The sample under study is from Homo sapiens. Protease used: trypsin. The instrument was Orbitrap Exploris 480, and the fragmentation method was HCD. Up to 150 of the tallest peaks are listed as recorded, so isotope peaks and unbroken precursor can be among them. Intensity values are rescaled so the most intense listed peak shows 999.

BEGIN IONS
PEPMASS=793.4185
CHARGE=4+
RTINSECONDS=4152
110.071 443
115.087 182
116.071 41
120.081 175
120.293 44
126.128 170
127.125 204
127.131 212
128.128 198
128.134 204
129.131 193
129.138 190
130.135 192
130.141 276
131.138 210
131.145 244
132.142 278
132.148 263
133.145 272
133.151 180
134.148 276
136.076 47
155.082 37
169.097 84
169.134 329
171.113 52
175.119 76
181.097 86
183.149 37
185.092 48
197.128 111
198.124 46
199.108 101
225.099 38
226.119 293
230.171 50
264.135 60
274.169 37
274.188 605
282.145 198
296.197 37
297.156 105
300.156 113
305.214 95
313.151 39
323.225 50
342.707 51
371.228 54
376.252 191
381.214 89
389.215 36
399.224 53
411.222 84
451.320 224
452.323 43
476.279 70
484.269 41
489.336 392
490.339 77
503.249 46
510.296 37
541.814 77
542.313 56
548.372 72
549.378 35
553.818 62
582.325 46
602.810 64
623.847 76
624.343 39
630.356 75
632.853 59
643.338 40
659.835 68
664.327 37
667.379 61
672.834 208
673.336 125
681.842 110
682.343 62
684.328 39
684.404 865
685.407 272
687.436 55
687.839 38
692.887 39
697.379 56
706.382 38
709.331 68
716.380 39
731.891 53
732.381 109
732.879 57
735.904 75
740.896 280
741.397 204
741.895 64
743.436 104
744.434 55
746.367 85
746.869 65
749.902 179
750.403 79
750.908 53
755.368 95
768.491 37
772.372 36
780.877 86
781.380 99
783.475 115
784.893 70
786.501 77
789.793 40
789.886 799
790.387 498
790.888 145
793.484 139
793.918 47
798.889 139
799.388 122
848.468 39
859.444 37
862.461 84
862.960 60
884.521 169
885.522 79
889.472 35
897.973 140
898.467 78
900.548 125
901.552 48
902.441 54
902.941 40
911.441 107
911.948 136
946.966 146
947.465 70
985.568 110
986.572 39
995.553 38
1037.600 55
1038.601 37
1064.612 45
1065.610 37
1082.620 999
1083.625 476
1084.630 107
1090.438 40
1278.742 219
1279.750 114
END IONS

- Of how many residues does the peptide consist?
  Residue count: 27.

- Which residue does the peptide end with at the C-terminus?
  It is arginine (R).

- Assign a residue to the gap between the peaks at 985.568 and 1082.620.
  The residue matching the gap of 97.052 is proline (P), residue mass 97.053.

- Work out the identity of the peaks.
  110.071 (H immonium); 120.081 (F immonium); 126.128 (reporter); 127.125 (reporter); 127.131 (reporter); 128.128 (reporter); 128.134 (reporter); 129.131 (reporter); 129.138 (reporter); 130.135 (reporter); 130.141 (reporter); 131.138 (reporter); 131.145 (reporter); 132.142 (reporter); 132.148 (reporter); 133.145 (reporter); 133.151 (reporter); 134.148 (reporter); 169.097 (internal AP); 169.134 (internal PV-CO); 171.113 (internal PT-CO); 175.119 (y(1)); 181.097 (internal PT-H2O); 185.092 (internal SP); 197.128 (internal PV); 198.124 (internal PQ-CO); 199.108 (internal PT); 226.119 (internal PQ); 274.188 (y(2)); 282.145 (internal PTT-H2O); 296.197 (internal VPV); 297.156 (internal PQA); 300.156 (internal PTT); 305.214 (tag ion); 313.151 (internal SPQ); 342.707 (y(6)++); 376.252 (b(1)); 389.215 (y(3)); 399.224 (internal VPTT); 411.222 (internal PVVD); 489.336 (b(2)); 490.339 (b(2) M+1); 510.296 (internal PVVDV); 541.814 (y(10)++); 542.313 (y(10)++ M+1); 553.818 (b(8)-H3PO4++); 582.325 (b(9)-H3PO4++); 602.810 (b(8)++); 632.853 (b(10)-H3PO4++); 667.379 (y(6)-NH3); 672.834 (b(10)-H2O++); 673.336 (b(10)-H2O++ M+1); 681.842 (b(10)++); 682.343 (b(10)++ M+1); 684.404 (y(6)); 685.407 (y(6) M+1); 687.436 (b(4)); 706.382 (b(11)-H3PO4++); 746.367 (b(11)-H2O++); 746.869 (b(11)-H2O++ M+1); 749.902 (b(12)-H3PO4++); 750.403 (b(12)-H3PO4++ M+1); 750.908 (b(12)-H3PO4++ M+2); 755.368 (b(11)++); 768.491 (b(5)-H2O); 783.475 (y(7)); 786.501 (b(5)); 789.886 (b(12)-H2O++); 790.387 (b(12)-H2O++ M+1); 790.888 (b(12)-H2O++ M+2); 798.889 (b(12)++); 799.388 (b(12)++ M+1); 862.461 (b(14)-H3PO4++); 862.960 (b(14)-H3PO4++ M+1); 884.521 (y(8)); 885.522 (y(8) M+1); 897.973 (b(15)-H3PO4++); 898.467 (b(15)-H3PO4++ M+1); 900.548 (b(6)); 901.552 (b(6) M+1); 902.441 (b(14)-H2O++); 902.941 (b(14)-H2O++ M+1); 911.441 (b(14)++); 911.948 (b(14)++ M+1); 946.966 (b(15)++); 947.465 (b(15)++ M+1); 985.568 (y(9)); 986.572 (y(9) M+1); 1037.600 (b(7)); 1038.601 (b(7) M+1); 1064.612 (y(10)-H2O); 1065.610 (y(10)-H2O M+1); 1082.620 (y(10)); 1083.625 (y(10) M+1); 1084.630 (y(10) M+2); 1278.742 (y(12)); 1279.750 (y(12) M+1)

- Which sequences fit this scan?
  [+304.2071]-AIPTVNHS[+79.9663]GTFSPQAPVPTTVPVVDVR 99%

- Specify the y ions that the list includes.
  y1, y2, y3, y6, y7, y8, y9, y10 and y12.

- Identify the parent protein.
  Serine/threonine-protein kinase N2 (PKN2, Q16513), residues 524 to 550.